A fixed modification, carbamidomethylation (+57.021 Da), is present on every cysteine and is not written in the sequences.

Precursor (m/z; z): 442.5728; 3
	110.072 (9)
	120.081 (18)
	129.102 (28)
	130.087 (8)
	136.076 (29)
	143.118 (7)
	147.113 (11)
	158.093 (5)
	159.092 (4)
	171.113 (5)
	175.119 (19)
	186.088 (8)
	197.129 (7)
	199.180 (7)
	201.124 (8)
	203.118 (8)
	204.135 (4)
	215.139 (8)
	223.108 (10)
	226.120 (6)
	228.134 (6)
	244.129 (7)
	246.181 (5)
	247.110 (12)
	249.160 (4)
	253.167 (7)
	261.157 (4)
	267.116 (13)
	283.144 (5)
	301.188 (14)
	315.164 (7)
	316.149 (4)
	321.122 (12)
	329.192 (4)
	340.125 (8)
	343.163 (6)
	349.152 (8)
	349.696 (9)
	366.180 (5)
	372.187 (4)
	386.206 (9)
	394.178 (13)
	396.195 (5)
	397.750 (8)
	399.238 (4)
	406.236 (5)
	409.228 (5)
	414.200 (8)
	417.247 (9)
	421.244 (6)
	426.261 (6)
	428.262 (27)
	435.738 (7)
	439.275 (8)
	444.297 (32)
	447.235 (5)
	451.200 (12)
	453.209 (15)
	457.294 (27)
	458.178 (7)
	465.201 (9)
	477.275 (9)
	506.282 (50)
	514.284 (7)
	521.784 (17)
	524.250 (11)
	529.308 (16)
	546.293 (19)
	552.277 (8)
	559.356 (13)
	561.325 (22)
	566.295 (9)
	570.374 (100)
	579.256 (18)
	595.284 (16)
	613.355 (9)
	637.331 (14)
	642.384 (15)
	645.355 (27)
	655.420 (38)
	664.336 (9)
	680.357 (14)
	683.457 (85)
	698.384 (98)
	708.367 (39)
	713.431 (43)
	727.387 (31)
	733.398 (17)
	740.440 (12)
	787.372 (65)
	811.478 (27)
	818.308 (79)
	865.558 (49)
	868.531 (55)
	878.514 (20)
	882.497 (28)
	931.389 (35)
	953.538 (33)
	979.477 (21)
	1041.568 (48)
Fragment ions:
147.11,y1
204.14,y2
301.19,y3
457.29,y4
570.37,y5
683.46,y6
868.53,y8
458.18,b3
129.10,y1-H2O
130.09,y1-NH3
439.28,y4-H2O
397.75,y7-NH3++
426.26,y8-NH3++
394.18,b3-CH4SO
451.20,b4-CH4SO
579.26,b5-CH4SO
267.12,a2
421.24,parent-CH4SO+++
349.15,int YGQ
120.08,immonium F
136.08,immonium Y
Peptide: M[Oxidation]FYGQIIRPGK
Reliability: high
Mods: oxidation on M1
Molecular formula: C61H96N16O15S
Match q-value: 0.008
Source protein: Nucleoplasmin-like domain-containing protein (PPAR00522_LOCUS6396, A0A7S0UVZ9)
Observed mass: 1324.697 Da
Stretches of unproven order: M1-Y3, G4-Q5

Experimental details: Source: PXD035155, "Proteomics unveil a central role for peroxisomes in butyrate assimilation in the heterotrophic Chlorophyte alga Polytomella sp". The specimen is from Polytomella sp. SAG 198.80. Conditions of this sample: strain: SAG 198.80; material: cells; medium: HAP medium with acetate (1 gC/L); time: exponential growth phase. Protease used: trypsin. The instrument was Q Exactive HF.